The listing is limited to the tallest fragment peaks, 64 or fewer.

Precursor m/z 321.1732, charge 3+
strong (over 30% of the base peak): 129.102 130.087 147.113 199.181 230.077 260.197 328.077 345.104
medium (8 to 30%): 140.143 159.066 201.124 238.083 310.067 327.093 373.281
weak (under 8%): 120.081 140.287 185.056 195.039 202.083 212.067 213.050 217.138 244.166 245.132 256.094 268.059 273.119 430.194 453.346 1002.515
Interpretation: DNDIMLIK
ID confidence: very strong
Mods: none
Error: +2.9 ppm
Intensity explained: 75%
Bonds covered: 5 of 7
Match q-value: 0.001
Neutral mass: 960.498 Da
Specificity: one end was not made by the enzyme
Residues whose order the peaks leave open: D1-N2, I4-M5
Ion assignments: [(147.113, "y1"), (260.197, "y2"), (373.281, "y3"), (230.077, "b2"), (345.104, "b3"), (129.102, "y1-H2O"), (130.087, "y1-NH3"), (212.067, "b2-H2O"), (213.050, "b2-NH3"), (327.093, "b3-H2O"), (328.077, "b3-NH3"), (202.083, "a2"), (217.138, "int. IM-CO"), (245.132, "int. IM")]

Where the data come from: The sample analysed here came from Homo sapiens. Sample details: strain: Hep3B; material: nuclear extract; genotype: stable Flag-OTUD5 overexpression; treatment: bait: Flag-OTUD5; medium: DMEM with 10% FBS; extract: anti-Flag M2 immunoprecipitation. Proteins were digested with trypsin. Spectra from Q Exactive HF, fragmentation method HCD.